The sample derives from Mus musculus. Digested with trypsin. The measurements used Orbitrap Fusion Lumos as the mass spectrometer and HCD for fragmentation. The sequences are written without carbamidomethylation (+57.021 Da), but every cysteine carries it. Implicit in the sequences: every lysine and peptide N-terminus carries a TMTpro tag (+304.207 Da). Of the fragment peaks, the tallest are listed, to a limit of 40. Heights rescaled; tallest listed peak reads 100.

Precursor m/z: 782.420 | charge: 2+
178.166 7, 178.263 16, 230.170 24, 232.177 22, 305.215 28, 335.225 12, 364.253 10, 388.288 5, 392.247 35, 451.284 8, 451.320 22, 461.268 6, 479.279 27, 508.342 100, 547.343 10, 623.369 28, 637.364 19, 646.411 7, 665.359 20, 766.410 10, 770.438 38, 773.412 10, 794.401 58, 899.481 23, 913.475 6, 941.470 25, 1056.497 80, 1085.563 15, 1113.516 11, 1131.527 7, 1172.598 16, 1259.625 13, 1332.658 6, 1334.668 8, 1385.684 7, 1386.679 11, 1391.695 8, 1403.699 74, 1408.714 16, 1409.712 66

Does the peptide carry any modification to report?
No, there is none to report.

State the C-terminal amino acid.
Lysine (K).

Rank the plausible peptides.
SSWEFDGK (99%)

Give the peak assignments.
- 305.22: tag ion
- 364.25: a1
- 392.25: b1
- 451.28: a2
- 451.32: y1
- 461.27: b2-H2O
- 479.28: b2
- 508.34: y2
- 623.37: y3
- 637.36: a3
- 665.36: b3
- 766.41: a4
- 770.44: y4
- 773.41: parent-H2O 2+
- 794.40: b4
- 899.48: y5
- 913.48: a5
- 941.47: b5
- 1056.50: b6
- 1085.56: y6
- 1113.52: b7
- 1172.60: y7

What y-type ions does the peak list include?
y1, y2, y3, y4, y5, y6 and y7.